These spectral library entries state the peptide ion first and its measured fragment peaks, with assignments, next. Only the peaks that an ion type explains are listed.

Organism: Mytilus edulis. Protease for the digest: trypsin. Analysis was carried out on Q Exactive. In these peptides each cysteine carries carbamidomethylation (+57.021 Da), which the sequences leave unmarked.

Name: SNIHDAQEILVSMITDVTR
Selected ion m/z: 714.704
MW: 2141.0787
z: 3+
| mz | intensity | Ion |
| :-: | :-: | :-: |
| 175.118 | 11 | y1 |
| 187.107 | 4 | internal VS |
| 199.180 | 24 | internal IL-28 |
| 201.122 | 7 | internal VT |
| 227.174 | 15 | internal IL |
| 259.138 | 6 | y2-17 |
| 375.233 | 29 | y3 |
| 448.197 | 15 | b8^2 |
| 490.259 | 14 | y4 |
| 504.738 | 14 | b9^2 |
| 567.248 | 14 | b5 |
| 591.306 | 46 | y5 |
| 638.287 | 15 | b6 |
| 704.390 | 53 | y6 |
| 766.340 | 22 | b7 |
| 835.432 | 31 | y7 |
| 867.397 | 7 | a8 |
| 877.383 | 7 | b8-18 |
| 895.386 | 98 | b8 |
| 922.462 | 100 | y8 |
| 980.481 | 9 | a9 |
| 1008.467 | 67 | b9 |
| 1021.528 | 42 | y9 |
| 1121.548 | 18 | b10 |
| 1134.612 | 19 | y10 |
//
Certainty: 99%

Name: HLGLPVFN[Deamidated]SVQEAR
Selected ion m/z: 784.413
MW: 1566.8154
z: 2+
| mz | intensity | Ion |
| :-: | :-: | :-: |
| 110.071 | 46 | Imm-H |
| 120.081 | 17 | Imm-F |
| 169.133 | 4 | internal PV-28 |
| 175.119 | 18 | y1 |
| 197.128 | 5 | internal PV |
| 223.155 | 45 | a2 |
| 228.134 | 4 | internal VQ |
| 246.156 | 11 | y2 |
| 251.149 | 47 | b2 |
| 290.161 | 25 | b3-18 |
| 308.171 | 26 | b3 |
| 393.260 | 26 | a4 |
| 421.256 | 28 | b4 |
| 459.224 | 4 | internal PVFN[Deamidated] |
| 574.285 | 5 | y10^2 |
| 689.356 | 82 | y6 |
| 804.380 | 21 | y7 |
| 951.454 | 16 | y8 |
| 1050.509 | 4 | y9 |
| 1147.573 | 100 | y10 |
| 1260.667 | 4 | y11 |
| 1317.678 | 46 | y12 |
| 1430.771 | 11 | y13 |
//
Certainty: 98%